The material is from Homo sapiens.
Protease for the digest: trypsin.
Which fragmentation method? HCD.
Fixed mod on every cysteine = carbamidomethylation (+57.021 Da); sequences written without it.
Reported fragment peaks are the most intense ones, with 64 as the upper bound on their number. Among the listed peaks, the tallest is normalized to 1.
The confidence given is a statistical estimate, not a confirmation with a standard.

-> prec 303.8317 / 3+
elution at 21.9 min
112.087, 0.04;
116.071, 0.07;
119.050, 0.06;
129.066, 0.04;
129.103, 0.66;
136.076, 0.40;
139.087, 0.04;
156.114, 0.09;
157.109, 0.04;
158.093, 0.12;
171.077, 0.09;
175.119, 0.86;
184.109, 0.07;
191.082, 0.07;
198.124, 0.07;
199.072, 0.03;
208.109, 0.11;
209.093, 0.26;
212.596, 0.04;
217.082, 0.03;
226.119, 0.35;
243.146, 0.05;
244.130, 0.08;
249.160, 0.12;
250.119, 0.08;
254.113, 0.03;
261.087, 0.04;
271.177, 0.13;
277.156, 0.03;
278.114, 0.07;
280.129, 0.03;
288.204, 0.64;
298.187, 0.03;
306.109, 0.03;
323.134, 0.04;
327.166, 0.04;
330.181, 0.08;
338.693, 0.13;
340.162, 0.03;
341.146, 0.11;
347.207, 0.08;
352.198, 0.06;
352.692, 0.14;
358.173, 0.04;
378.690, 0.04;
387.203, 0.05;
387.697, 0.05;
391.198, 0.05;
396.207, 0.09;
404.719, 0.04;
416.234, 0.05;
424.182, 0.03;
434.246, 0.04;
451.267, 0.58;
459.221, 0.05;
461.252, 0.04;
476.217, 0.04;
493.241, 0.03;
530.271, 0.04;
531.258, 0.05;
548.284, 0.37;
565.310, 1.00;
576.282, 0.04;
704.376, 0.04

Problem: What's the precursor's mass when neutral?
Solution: That works out to 908.473 Da: (m/z − 1.00728) × 3.

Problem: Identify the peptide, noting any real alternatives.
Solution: TDKNYIR (high, 99%)

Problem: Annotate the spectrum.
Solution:
y1	175.119
y2	288.204
y3	451.267
y4	565.310
y5²⁺	347.207
y6²⁺	404.719
b2	217.082
b4	459.221
y1-H2O	157.109
y1-NH3	158.093
y2-NH3	271.177
y4-NH3	548.284
y5-NH3²⁺	338.693
y6-NH3²⁺	396.207
b2-H2O	199.072
b3-H2O	327.166
internal-KN	243.146
internal-DK	244.130
internal-YI-CO	249.160
internal-NY-CO	250.119
internal-YI	277.156
internal-NY	278.114
internal-DKN	358.173
internal-NYI	391.198
imm R-NH3	112.087
imm Y	136.076